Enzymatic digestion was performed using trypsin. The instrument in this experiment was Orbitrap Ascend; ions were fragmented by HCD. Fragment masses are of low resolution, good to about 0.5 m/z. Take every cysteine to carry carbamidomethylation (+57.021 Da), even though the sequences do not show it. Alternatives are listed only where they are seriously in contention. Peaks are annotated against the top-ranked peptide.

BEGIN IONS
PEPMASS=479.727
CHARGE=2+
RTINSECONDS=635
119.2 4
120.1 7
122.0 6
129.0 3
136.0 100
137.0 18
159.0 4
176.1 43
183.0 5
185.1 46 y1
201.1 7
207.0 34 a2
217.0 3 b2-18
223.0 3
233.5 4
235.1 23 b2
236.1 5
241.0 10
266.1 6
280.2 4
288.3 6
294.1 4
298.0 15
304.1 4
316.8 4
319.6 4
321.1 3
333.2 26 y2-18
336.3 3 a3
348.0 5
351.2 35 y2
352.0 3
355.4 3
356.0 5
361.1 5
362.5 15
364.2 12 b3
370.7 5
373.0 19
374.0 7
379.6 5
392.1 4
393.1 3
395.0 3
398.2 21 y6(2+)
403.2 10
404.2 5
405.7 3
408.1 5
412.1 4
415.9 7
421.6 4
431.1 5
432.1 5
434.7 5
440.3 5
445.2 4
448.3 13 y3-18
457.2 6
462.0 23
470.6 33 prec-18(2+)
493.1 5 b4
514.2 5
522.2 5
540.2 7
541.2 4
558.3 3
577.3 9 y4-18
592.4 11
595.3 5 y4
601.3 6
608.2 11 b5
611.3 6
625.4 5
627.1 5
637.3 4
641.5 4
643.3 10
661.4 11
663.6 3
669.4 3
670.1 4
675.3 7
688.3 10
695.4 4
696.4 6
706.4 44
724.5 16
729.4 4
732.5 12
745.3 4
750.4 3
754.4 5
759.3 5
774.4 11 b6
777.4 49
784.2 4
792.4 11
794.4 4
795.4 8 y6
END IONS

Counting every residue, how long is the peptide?
Length: 7 residues.

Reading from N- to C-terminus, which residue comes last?
Arginine (R)

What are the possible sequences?
1. YAEEDR(+10.01)R(+10.01) - 0.99

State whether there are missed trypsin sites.
It has none.